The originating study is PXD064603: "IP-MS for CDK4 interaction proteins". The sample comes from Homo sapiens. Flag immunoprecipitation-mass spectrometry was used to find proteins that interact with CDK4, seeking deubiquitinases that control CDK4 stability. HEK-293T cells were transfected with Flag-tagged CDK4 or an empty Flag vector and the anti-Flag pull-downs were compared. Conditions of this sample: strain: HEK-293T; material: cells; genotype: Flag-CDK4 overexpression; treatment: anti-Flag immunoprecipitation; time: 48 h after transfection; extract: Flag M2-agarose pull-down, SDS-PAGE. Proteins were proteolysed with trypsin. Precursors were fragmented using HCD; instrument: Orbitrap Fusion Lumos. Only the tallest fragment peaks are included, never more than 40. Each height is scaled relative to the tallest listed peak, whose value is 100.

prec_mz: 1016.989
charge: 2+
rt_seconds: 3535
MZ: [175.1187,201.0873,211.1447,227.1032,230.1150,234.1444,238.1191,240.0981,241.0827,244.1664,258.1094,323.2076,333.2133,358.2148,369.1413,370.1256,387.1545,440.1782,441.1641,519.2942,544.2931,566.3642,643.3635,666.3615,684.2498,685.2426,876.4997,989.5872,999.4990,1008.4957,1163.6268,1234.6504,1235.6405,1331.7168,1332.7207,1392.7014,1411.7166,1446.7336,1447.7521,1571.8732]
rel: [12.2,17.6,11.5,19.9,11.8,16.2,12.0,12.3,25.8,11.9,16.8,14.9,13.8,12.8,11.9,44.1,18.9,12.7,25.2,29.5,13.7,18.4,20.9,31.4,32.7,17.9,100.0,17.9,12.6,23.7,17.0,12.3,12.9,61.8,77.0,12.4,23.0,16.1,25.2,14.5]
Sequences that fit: {"QEEAEDPAC[+71.0371]IPIFWVSK": "90%"}
Formula: C92H137N21O29S
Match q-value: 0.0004
Source protein: Serine/threonine-protein kinase PLK1 (PLK1, P53350)
Order not fixed by the main ion series: Q1-E2, A4-E5, P11-I12, S16-K17
Fragment assignments: 234.1444 [y2]; 333.2133 [y3]; 519.2942 [y4]; 666.3615 [y5]; 876.4997 [y7]; 989.5872 [y8]; 1163.6268 [y9]; 1234.6504 [y10]; 1331.7168 [y11]; 1446.7336 [y12]; 258.1094 [b2]; 387.1545 [b3]; 240.0981 [b2-H2O]; 241.0827 [b2-NH3]; 369.1413 [b3-H2O]; 370.1256 [b3-NH3]; 440.1782 [b4-H2O]; 441.1641 [b4-NH3]; 684.2498 [b6-H2O]; 685.2426 [b6-NH3]; 230.1150 [a2]; 201.0873 [internal EA]; 211.1447 [internal IP]; 358.2148 [internal PIF]; 544.2931 [internal PIFW]; 643.3635 [internal PIFWV]; 1332.7207 [y11 M+1]